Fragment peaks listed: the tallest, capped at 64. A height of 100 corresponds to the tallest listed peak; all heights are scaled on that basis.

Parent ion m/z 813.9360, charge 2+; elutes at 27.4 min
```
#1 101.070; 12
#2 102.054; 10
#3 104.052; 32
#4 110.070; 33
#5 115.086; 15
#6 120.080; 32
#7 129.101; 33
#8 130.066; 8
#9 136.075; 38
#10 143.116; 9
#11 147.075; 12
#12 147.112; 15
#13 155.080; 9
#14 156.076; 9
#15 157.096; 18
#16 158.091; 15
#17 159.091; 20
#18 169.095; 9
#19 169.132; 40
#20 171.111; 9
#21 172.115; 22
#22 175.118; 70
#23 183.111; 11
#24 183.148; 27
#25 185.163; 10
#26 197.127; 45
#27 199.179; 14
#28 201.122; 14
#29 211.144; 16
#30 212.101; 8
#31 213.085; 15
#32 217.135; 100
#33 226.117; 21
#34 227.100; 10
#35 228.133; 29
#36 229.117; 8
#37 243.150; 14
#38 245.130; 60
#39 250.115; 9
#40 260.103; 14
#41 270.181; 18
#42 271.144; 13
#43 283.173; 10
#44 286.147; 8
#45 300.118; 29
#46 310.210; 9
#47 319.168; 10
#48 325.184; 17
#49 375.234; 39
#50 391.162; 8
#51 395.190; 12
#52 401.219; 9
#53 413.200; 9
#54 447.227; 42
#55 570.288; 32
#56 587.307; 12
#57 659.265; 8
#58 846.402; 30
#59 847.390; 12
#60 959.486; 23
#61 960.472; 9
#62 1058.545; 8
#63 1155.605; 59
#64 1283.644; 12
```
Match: MLVGAPVIGLNDSGGAR (confidence 0.99)
Elemental formula: C69H119N21O22S
Calculated mass: 1625.8559 Da
Precursor mass error: +0.9 ppm
Share of listed intensity explained: 43%
Bonds covered: 9 of 16
Precursor neutral mass: 1625.857 Da
Residues whose order the peaks leave open: M1-L2, V3-G4, L10-D12, S13-A16
Fragment annotation: 104.052 -> Imm-M; 158.091 -> y1-17; 175.118 -> y1; 217.135 -> a2; 226.117 -> int GAP; 228.133 -> int VGA; 245.130 -> b2; 270.181 -> int LVG; 286.147 -> y3-17; 310.210 -> int PVI; 325.184 -> int VGAP; 395.190 -> y8^2; 401.219 -> b4; 447.227 -> y5; 659.265 -> y7-17; 846.402 -> y9; 959.486 -> y10; 1058.545 -> y11; 1155.605 -> y12

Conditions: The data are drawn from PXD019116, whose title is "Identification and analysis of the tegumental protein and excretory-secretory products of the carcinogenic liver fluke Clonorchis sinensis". Species in the dataset: Rattus norvegicus and Clonorchis sinensis. The sample: time: adult stage. Proteolysis: trypsin. Run on LTQ Orbitrap Elite.